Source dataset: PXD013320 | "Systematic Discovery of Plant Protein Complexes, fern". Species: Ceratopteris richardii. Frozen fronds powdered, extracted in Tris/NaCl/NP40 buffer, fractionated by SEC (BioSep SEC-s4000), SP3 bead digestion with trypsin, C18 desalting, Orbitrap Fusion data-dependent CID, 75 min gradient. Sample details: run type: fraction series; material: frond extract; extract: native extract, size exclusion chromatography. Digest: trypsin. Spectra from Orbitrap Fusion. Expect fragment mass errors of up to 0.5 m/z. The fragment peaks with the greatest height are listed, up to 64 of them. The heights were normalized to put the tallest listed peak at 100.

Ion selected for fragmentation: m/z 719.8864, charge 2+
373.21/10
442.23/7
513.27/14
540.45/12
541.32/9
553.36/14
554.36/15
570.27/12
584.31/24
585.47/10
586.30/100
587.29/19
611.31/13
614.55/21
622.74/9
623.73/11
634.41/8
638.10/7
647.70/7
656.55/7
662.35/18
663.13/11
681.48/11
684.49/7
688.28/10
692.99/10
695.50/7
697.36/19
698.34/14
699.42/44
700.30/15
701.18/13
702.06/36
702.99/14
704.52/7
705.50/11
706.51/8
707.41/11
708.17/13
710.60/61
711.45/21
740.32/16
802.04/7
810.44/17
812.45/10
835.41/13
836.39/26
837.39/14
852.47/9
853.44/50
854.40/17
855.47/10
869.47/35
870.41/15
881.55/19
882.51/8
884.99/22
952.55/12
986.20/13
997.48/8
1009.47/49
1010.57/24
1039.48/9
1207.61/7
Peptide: DGSGIGAALLAAAHSK [99%]
PTMs: none
Monoisotopic mass: 1437.7576 Da
Error: +0.5 ppm
Cleavages seen: 9 of 15
Source protein: Phosphotransferase (KP509_23G007200, A0A8T2RWN8)
Protein positions: 540-555
Species: Ceratopteris richardii
Neutral mass: 1437.758 Da
Order not fixed by the main ion series: G2-I5, A13-K16
Fragment assignments: 710.60 is precursor-H2O(2+), 1009.47 is y11, 1010.57 is y11 iso1, 584.31 is y6, 881.55 is y9, 697.36 is y7, 662.35 is y15(2+), 810.44 is y8, 513.27 is y5, 611.31 is b8-H2O, 952.55 is y10, 585.47 is y6 iso1, 997.48 is b12, 882.51 is y9 iso1, 442.23 is y4